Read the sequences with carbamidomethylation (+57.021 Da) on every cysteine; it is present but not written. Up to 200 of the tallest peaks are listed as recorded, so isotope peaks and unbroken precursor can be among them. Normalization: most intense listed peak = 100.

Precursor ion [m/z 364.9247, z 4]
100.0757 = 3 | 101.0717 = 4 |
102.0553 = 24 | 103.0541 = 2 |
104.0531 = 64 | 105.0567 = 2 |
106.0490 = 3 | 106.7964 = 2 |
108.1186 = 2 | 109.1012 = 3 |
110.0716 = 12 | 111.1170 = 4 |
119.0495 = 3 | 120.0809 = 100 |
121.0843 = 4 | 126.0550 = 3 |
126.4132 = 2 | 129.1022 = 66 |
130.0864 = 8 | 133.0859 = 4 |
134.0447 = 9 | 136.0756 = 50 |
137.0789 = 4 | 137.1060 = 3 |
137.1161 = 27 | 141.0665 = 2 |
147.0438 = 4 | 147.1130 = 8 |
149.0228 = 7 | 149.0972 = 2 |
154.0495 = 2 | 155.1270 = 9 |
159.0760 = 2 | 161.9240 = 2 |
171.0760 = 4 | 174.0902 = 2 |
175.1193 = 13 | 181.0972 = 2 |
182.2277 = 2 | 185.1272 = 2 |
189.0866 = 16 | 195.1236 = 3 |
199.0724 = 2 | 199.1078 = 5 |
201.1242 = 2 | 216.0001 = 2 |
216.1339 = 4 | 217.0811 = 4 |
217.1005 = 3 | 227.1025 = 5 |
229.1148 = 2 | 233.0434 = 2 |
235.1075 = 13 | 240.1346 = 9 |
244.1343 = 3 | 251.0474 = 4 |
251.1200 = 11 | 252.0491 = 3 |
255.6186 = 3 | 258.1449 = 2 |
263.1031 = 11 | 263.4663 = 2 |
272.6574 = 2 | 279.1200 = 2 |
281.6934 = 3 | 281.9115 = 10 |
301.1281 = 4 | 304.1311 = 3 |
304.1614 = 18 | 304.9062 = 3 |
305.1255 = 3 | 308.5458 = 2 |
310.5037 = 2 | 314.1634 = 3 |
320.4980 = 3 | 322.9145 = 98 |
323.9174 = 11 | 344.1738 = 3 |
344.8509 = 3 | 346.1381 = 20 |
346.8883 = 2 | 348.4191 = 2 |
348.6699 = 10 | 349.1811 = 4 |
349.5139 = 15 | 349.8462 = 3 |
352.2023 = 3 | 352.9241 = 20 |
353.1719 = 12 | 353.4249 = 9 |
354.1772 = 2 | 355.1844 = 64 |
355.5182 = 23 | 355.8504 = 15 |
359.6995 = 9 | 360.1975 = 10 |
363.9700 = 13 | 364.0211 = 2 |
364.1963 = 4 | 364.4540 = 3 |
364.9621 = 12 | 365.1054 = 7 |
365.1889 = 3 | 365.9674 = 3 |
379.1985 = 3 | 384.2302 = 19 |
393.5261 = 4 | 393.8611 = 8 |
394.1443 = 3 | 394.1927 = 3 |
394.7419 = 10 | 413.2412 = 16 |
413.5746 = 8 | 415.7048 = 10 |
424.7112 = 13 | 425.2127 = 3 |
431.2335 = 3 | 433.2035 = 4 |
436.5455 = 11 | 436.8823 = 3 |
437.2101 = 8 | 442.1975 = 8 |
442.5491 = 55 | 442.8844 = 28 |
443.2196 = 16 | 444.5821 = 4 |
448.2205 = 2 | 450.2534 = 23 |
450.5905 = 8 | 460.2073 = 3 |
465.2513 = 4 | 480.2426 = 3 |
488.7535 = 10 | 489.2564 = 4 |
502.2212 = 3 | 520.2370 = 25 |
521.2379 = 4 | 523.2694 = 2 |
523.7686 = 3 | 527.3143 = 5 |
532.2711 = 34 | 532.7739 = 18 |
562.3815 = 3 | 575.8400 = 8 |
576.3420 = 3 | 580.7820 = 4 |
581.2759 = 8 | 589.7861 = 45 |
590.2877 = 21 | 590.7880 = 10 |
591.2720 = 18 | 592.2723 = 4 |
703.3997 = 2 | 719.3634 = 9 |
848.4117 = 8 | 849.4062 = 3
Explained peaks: 175.12 (y1+ +R), 304.16 (y2+ +E), 433.20 (y3+ +E), 520.24 (y4+ +S), 591.27 (y5+ +A), 719.36 (y6+ +K), 848.41 (y7+ +E), 424.71 (y7++), 488.75 (y8++ +K), 532.27 (y9++ +S), 355.18 (y9+++), 589.79 (y10++ +D), 393.53 (y10+++), 442.55 (y11+++ +F), 279.12 (b2+ +MF), 394.14 (b3+ +D), 502.22 (y4-H2O+), 415.70 (y7-H2O++), 480.24 (y8-NH3++), 523.27 (y9-H2O++), 580.78 (y10-H2O++), 581.28 (y10-NH3++), 251.12 (a2+), 141.07 (internal AS-H2O), 159.08 (internal AS), 189.09 (internal SE-CO), 199.07 (internal SE-H2O), 216.13 (internal SK), 217.08 (internal SE), 235.11 (internal FD-CO), 240.13 (internal KE-H2O), 258.14 (internal KE), 263.10 (internal FD), 460.21 (internal DSKE), 102.06 (E immonium), 104.05 (M immonium), 120.08 (F immonium), 105.06 (M immonium isotope), 121.08 (F immonium isotope), 355.52 (y9+++ isotope), 355.85 (y9+++ 2nd isotope), 425.21 (y7++ isotope), 442.88 (y11+++ isotope), 443.22 (y11+++ 2nd isotope), 489.26 (y8++ isotope), 521.24 (y4+ isotope), 523.77 (y9-H2O++ isotope), 532.77 (y9++ isotope), 590.29 (y10++ isotope), 590.79 (y10++ 2nd isotope), 592.27 (y5+ isotope)
Call: MFDSKEKASEER (99%)
Modifications: none | Chemical formula: C60H97N17O23S | Monoisotopic mass: 1455.6664 Da | Bonds covered: 11 of 11 | From protein: Synemin (SYNM, O15061) | Position in protein: 524-535 | Species: Homo sapiens | Order taken from the database: none

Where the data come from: Organism: Homo sapiens. The sample: material: prostate tissue (FFPE radical prostatectomy); extract: whole cell protein extract, SAX fractionated; method: Super-SILAC spike-in reference, Q Exactive. Protease for the digest: trypsin. Tandem mass spectra were obtained by HCD.